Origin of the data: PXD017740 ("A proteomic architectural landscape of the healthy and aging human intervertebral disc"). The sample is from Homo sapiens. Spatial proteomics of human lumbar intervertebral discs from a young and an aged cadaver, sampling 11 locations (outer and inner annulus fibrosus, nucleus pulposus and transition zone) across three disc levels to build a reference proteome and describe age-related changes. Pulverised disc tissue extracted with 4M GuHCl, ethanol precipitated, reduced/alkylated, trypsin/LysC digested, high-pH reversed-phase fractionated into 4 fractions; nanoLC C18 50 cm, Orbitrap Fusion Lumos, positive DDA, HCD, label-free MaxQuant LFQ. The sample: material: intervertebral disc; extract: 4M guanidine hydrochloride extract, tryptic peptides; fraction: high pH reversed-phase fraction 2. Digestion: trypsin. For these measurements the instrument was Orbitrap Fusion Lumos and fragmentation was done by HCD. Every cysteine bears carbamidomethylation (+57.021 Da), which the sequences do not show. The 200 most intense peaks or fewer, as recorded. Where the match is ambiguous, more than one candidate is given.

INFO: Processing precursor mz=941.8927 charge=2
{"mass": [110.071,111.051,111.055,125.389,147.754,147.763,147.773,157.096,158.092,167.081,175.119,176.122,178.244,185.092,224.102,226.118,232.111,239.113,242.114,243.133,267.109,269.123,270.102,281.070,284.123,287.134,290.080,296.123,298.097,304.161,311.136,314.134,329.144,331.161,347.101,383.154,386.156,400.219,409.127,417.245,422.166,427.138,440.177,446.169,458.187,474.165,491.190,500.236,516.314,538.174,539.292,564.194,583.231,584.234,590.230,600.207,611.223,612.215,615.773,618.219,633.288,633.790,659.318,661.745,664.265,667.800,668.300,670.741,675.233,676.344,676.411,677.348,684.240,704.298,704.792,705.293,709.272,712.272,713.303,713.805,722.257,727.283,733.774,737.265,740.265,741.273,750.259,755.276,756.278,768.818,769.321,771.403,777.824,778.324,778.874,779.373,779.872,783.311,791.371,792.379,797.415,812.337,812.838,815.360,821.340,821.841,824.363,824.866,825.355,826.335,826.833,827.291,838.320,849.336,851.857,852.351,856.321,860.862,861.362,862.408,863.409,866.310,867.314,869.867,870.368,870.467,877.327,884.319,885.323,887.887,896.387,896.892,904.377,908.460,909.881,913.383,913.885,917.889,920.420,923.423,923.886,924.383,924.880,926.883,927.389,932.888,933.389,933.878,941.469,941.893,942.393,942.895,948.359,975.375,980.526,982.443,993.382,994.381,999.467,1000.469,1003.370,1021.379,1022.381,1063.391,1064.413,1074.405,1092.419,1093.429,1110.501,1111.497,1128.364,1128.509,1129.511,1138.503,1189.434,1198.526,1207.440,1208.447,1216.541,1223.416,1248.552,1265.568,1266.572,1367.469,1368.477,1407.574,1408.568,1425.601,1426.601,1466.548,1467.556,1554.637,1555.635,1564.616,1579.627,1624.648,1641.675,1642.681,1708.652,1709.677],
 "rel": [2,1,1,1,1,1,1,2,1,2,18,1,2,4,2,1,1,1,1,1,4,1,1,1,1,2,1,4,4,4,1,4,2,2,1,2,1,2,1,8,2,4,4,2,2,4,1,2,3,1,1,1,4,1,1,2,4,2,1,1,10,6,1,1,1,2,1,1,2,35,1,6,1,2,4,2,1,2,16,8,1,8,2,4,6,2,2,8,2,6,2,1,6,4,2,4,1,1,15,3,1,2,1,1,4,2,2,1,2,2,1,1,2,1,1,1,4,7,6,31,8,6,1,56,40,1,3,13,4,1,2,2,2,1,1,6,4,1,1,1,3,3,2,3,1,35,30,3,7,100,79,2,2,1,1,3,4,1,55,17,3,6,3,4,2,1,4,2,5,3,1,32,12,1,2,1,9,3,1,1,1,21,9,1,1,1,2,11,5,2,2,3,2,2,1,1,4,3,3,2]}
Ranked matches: {"GSPSECHEHADCVLER": 0.99}
Modifications: only the fixed ones | Mass error: -1.4 ppm | Intensity explained: 88% | Bonds covered: 15 of 15 | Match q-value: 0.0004 | Measured neutral mass: 1881.771 Da
Matched peaks:
175.12 y1
304.16 y2
417.25 y3
516.31 y4
676.34 y5
791.37 y6
862.41 y7
999.47 y8
500.24 y8++
1128.51 y9
1265.57 y10
633.29 y10++
1425.60 y11
713.30 y11++
1554.64 y12
777.82 y12++
1641.68 y13
821.34 y13++
869.87 y14++
913.38 y15++
242.11 b3
329.14 b4
458.19 b5
618.22 b6
755.28 b7
884.32 b8
1021.38 b9
1092.42 b10
1207.44 b11
1367.47 b12
684.24 b12++
1466.55 b13
733.77 b13++
1579.63 b14
158.09 y1-NH3
287.13 y2-NH3
400.22 y3-NH3
659.32 y5-NH3
982.44 y8-NH3
1110.50 y9-H2O
1248.55 y10-NH3
1408.57 y11-NH3
704.30 y11-H2O++
704.79 y11-NH3++
768.82 y12-H2O++
1624.65 y13-NH3
812.34 y13-H2O++
860.86 y14-H2O++
904.38 y15-H2O++
224.10 b3-H2O
311.14 b4-H2O
440.18 b5-H2O
600.21 b6-H2O
737.27 b7-H2O
866.31 b8-H2O
1003.37 b9-H2O
1074.41 b10-H2O
1189.43 b11-H2O
675.23 b12-H2O++
727.28 a7
856.32 a8
993.38 a9
932.89 precursor-H2O++
941.89 precursor++
157.10 internal-SP-CO
167.08 internal-SP-H2O
185.09 internal-SP
239.11 internal-HE-CO
243.13 internal-LE
267.11 internal-HE
270.10 internal-CH-CO
290.08 internal-EC
296.12 internal-PSE-H2O
298.10 internal-CH
314.13 internal-PSE
347.10 internal-ADC
409.13 internal-ECH-H2O
427.14 internal-ECH
446.17 internal-ADCV
474.17 internal-PSEC
564.19 internal-CHEH
611.22 internal-PSECH
740.27 internal-PSECHE
110.07 imm H
176.12 y1 M+1
633.79 y10++ M+1
677.35 y5 M+1
705.29 y11-NH3++ M+1
713.81 y11++ M+1
741.27 internal-PSECHE M+1
756.28 b7 M+1
769.32 y12-H2O++ M+1
778.32 y12++ M+1
792.38 y6 M+1
812.84 y13-H2O++ M+1
821.84 y13++ M+1
861.36 y14-H2O++ M+1
863.41 y7 M+1
867.31 b8-H2O M+1
870.37 y14++ M+1
885.32 b8 M+1
913.89 y15++ M+1
933.39 precursor-H2O++ M+1
942.39 precursor++ M+1
942.90 precursor++ M+2
994.38 a9 M+1
1000.47 y8 M+1
1022.38 b9 M+1
1093.43 b10 M+1
1111.50 y9-H2O M+1
1129.51 y9 M+1
1208.45 b11 M+1
1266.57 y10 M+1
1368.48 b12 M+1
1426.60 y11 M+1
1467.56 b13 M+1
1555.64 y12 M+1
1642.68 y13 M+1